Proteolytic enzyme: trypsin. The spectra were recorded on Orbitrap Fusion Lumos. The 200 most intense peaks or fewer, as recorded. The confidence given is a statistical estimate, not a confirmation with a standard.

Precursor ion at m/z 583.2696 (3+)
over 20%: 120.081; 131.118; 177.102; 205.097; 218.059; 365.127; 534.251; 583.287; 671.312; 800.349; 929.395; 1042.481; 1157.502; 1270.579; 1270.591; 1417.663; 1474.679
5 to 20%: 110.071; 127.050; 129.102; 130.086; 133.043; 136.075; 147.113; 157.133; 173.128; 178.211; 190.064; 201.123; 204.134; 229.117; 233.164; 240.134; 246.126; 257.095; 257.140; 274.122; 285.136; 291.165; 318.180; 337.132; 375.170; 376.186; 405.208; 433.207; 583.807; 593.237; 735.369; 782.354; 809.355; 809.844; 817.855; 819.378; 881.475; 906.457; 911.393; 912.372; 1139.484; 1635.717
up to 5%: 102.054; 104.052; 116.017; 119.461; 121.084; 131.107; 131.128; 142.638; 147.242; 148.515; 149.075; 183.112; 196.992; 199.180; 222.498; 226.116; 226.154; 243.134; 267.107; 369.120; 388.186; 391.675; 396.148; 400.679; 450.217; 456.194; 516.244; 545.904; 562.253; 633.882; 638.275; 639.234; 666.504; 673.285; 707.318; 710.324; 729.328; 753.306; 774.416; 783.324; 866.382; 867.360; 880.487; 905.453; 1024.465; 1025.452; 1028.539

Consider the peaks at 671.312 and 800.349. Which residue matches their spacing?
With a residue mass of 129.043, glutamate (E) matches the gap of 129.037.

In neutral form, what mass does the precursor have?
Take the m/z, subtract 1.00728, multiply what remains by 3, and you get 1746.787 Da.

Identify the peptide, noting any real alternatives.
1. IC[+57.0215]GFLDIEEHENSGK (99%)

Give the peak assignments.
102.054 imm. E, 110.071 imm. H, 120.081 imm. F, 121.084 imm. F 13C, 129.102 y1-H2O, 130.086 y1-NH3, 133.043 imm. C(cam), 147.113 y1, 177.102 int. GF-CO, 190.064 int. C[+57.0215]G-CO, 201.123 int. LD-CO, 204.134 y2, 205.097 int. GF, 218.059 int. C[+57.0215]G, 229.117 int. LD, 243.134 int. IE, 246.126 a2, 267.107 int. EH, 274.122 b2, 291.165 y3, 318.180 int. GFL, 365.127 int. C[+57.0215]GF, 376.186 int. FLD, 388.186 y4-NH3, 391.675 y7-H2O(2+), 396.148 int. EEH, 400.679 y7(2+), 405.208 y4, 433.207 int. GFLD, 456.194 y8-H2O(2+), 516.244 y5-H2O, 534.251 y5, 671.312 y6, 729.328 b12(2+), 782.354 y7-H2O, 783.324 y7-NH3, 800.349 y7, 809.355 y14-NH3(2+), 817.855 y14(2+), 911.393 y8-H2O, 912.372 y8-NH3, 929.395 y8, 1024.465 y9-H2O, 1025.452 y9-NH3, 1042.481 y9, 1139.484 y10-H2O, 1157.502 y10, 1270.591 y11, 1417.663 y12, 1474.679 y13

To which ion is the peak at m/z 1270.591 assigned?
m/z 1270.591 is labelled y11, which refers to the last 11 residues (LDIEEHENSGK), charge 1+.

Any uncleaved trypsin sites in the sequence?
Missed sites: 0.

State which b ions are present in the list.
b2 and b12.

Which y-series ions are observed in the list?
y1, y2, y3, y4, y5, y6, y7, y8, y9, y10, y11, y12, y13 and y14.